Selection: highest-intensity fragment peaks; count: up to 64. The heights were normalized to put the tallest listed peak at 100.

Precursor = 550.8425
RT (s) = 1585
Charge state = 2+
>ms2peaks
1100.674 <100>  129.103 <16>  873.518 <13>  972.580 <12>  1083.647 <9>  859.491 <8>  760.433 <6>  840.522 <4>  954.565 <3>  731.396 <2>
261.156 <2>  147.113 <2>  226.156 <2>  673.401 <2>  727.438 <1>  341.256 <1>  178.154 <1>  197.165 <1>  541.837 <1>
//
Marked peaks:
mz,ion
147.113,y1
673.401,y6
760.433,y7
873.518,y8
972.580,y9
341.256,b3
129.103,y1-H2O
541.837,parent-H2O^2
1100.674,parent
Possible identities:
* KVISGIAREK	99%
Elemental formula: C48H89N15O14
Error: -0.8 ppm
Matched intensity: 82%
Bonds covered: 5 of 9
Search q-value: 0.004
Precursor neutral mass: 1099.670 Da
Order taken from the database: G5-E9
Apparently also in the isolation window: KLKEEVINK (2+), giving y2 261.156, b6 727.438, y6 731.396, b7 840.522, y7 859.491, b8 954.565

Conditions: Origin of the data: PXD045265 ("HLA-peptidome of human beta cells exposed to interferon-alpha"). The sample under study is from Homo sapiens. Experimental condition: strain: ECN90 beta-cell line; material: pancreatic beta cells; treatment: interferon-alpha; fraction: even HPLC fractions pool. These are peptides measured without any protease digest. Run on Q Exactive HF.